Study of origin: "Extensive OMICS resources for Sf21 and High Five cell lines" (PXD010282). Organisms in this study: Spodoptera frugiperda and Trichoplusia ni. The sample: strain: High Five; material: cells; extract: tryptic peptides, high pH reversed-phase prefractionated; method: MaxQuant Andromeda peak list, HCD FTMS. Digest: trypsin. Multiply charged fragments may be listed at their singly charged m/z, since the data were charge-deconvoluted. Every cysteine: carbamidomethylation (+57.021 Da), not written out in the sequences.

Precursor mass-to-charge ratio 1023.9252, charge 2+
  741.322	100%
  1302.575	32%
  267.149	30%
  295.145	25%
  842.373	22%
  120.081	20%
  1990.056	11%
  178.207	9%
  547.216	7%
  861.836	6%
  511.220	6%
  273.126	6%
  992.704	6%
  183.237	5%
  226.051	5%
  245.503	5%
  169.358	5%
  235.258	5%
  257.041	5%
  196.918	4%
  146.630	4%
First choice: FFESM(ox)SPTFDTPPHFDE
Confidence in the match: 0.90
Matched intensity: 76%; Species: Trichoplusia ni
Identified fragments:
  741.322	100% y6
  1302.575	32% y11
  267.149	30% a2
  295.145	25% b2
  842.373	22% y7
  120.081	20% imm(F)
  1990.056	11% ?
  178.207	9% ?
  547.216	7% y4
  861.836	6% ?
  511.220	6% b4
  273.126	6% ?
  992.704	6% ?
  183.237	5% ?
  226.051	5% ?
  245.503	5% ?
  169.358	5% ?
  235.258	5% ?
  257.041	5% ?
  196.918	4% ?
  146.630	4% ?